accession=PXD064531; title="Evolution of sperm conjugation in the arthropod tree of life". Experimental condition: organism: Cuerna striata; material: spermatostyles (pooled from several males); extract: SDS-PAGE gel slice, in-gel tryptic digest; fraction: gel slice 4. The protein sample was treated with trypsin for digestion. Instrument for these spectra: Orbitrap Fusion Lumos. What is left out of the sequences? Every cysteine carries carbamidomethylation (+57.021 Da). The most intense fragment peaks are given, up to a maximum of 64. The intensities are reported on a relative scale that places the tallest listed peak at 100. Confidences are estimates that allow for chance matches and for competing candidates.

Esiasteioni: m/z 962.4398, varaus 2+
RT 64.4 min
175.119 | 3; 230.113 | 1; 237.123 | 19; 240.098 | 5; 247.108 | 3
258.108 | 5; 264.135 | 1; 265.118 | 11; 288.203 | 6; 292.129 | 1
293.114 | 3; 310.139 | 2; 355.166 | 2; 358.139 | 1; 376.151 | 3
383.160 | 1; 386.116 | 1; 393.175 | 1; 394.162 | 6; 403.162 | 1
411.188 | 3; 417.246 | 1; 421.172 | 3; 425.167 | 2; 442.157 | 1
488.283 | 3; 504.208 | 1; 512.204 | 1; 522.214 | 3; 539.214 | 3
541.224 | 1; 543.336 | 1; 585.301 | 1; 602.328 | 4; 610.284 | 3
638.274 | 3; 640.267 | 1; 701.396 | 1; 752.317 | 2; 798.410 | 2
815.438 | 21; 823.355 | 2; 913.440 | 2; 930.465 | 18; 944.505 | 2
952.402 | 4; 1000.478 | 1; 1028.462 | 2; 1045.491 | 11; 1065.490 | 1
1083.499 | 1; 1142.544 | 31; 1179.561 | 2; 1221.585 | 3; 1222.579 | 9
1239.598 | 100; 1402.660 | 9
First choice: TYEQYPPDDNVNAELR 99%
Elemental formula: C83H122N22O31
Calculated monoisotopic mass: 1922.8646 Da
Share of listed intensity explained: 89%
Bond coverage: 14 of 15
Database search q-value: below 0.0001
Source protein: MICOS complex subunit (g.28032, A0A1B6F9X7)
Precursor neutral mass: 1922.865 Da
Order not fixed by the main ion series: T1-Y2
Explained peaks: y1 at 175.119 | int EQ-CO at 230.113 | a2 at 237.123 | int EQ-H2O at 240.098 | b2-H2O at 247.108 | int EQ at 258.108 | int QY-CO at 264.135 | b2 at 265.118 | y2 at 288.203 | int QY at 292.129 | int YE at 293.114 | int PPD at 310.139 | b3-H2O at 376.151 | b3 at 394.162 | int YEQ-H2O at 403.162 | y3 at 417.246 | int YEQ at 421.172 | int PPDD at 425.167 | int PDDN at 442.157 | y4 at 488.283 | b4-H2O at 504.208 | int PDDNV at 541.224 | y5-NH3 at 585.301 | y5 at 602.328 | int PPDDNV at 638.274 | y6 at 701.396 | y7-NH3 at 798.410 | y7 at 815.438 | y8-NH3 at 913.440 | y8 at 930.465 | y9-NH3 at 1028.462 | y9 at 1045.491 | y10 at 1142.544 | y11-H2O at 1221.585 | y11-NH3 at 1222.579 | y11 at 1239.598 | y12 at 1402.660